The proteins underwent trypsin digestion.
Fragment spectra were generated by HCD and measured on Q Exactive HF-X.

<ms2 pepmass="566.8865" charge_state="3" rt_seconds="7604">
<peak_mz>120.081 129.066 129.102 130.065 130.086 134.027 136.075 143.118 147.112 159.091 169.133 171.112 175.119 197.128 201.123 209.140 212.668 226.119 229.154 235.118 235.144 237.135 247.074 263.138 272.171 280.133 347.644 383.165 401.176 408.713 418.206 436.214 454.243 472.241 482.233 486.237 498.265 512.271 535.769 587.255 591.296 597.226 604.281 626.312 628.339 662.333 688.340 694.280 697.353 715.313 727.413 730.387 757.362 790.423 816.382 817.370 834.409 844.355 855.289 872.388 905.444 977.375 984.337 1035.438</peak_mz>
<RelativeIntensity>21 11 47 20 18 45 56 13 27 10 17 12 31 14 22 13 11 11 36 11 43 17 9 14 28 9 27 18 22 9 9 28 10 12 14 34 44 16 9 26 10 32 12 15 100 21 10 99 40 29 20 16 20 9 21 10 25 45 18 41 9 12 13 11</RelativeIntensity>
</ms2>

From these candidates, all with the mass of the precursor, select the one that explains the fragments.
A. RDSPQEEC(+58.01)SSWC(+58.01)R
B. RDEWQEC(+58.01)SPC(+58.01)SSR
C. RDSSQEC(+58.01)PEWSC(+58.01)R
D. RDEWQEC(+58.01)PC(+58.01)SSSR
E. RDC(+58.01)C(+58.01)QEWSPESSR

D, i.e. RDEWQEC(+58.01)PC(+58.01)SSSR. The counts of b and y ions that match are 1 for A, 9 for B, 1 for C, 11 for D and 1 for E.

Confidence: almost certain
Peaks accounted for: y1 175.119, y4 436.214, y5 597.226, y6 694.280, y6^2+ 347.644, y7 855.289, y8 984.337, b3 401.176, b4 587.255, b5 715.313, b6 844.355, y4-18 418.206, b3-18 383.165, immonium W 159.091